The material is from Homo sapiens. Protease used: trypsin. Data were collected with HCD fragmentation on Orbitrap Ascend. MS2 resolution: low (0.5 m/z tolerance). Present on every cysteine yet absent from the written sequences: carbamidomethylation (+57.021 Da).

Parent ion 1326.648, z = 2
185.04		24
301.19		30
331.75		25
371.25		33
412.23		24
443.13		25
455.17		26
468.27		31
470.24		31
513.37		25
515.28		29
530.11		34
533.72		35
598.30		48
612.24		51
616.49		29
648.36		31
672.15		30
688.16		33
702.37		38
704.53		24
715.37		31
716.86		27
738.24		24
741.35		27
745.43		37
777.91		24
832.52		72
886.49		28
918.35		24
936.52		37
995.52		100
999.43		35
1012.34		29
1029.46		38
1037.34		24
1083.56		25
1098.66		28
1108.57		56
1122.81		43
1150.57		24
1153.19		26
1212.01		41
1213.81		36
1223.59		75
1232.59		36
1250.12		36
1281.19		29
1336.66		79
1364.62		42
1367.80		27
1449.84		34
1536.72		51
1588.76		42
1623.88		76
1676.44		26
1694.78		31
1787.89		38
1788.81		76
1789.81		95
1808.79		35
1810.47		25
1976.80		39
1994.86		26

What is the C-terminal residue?
It is arginine (R).

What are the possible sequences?
ATGATQQDANASSLLDIYSFWLNR[Label:13C(6)15N(4)] [confident, 99%]

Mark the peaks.
| m/z | ion |
|---|---|
| 185.04 | y1 |
| 301.19 | b4 |
| 412.23 | y3 |
| 513.37 | b6-17 |
| 530.11 | b6 |
| 598.30 | y4 |
| 745.43 | y5 |
| 832.52 | y6 |
| 995.52 | y7 |
| 1012.34 | b11-17 |
| 1029.46 | b11 |
| 1108.57 | y8 |
| 1212.01 | y21^2 |
| 1223.59 | y9 |
| 1336.66 | y10 |
| 1449.84 | y11 |
| 1536.72 | y12 |
| 1623.88 | y13 |
| 1694.78 | y14 |
| 1808.79 | y15 |
| 1994.86 | y17 |

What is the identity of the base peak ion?
The peak at m/z 995.52 is assigned to y7, which represents the last 7 residues (YSFWLNR), charge 1+.

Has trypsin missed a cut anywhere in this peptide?
None were missed.

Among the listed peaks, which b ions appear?
b4, b6 and b11.

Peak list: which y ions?
y1, y3, y4, y5, y6, y7, y8, y9, y10, y11, y12, y13, y14, y15, y17 and y21.